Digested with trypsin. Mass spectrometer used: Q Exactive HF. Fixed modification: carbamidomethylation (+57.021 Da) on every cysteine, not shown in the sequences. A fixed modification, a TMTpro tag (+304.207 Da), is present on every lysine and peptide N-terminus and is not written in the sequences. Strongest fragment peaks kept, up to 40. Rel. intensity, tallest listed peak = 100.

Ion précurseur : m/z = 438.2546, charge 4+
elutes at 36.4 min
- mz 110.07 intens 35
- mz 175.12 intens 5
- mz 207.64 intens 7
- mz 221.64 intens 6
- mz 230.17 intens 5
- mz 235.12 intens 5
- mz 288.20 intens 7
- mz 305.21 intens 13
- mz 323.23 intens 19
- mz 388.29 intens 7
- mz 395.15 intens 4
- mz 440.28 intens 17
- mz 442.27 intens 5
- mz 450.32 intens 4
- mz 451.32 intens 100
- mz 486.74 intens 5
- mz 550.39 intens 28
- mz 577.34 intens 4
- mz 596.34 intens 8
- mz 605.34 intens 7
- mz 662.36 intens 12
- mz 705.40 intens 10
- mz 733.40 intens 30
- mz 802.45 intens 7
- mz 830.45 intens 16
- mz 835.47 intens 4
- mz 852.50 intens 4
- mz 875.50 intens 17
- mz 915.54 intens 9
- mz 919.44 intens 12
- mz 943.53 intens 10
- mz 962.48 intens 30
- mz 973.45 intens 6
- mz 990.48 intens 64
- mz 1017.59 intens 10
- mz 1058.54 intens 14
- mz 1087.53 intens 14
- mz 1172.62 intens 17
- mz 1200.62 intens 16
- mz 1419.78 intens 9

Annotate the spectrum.
y(1) +K 451.32
y(2) +V 550.39
b(5) 919.44
b(6) +A 990.48
b(7) +P 1087.53
b(8) +L 1200.62
b(6)-H2O²⁺ 486.74
a(6) 962.48
a(8) 1172.62
int. PH 235.12
immonium H 110.07
intact tag 305.21

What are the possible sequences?
#1 CPHYGAPLVK, 0.99

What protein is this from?
Apoptosis-inducing factor 3 (Aifm3, D3ZF03), residues 109 to 118 (not unique: other genes encoding it, 1).

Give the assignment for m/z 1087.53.
The peak at m/z 1087.53 is assigned to b(7), which represents the first 7 residues (CPHYGAP), charge 1+.

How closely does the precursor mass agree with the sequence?
The calculated m/z comes out at 438.2546, for an error of 0.0 ppm.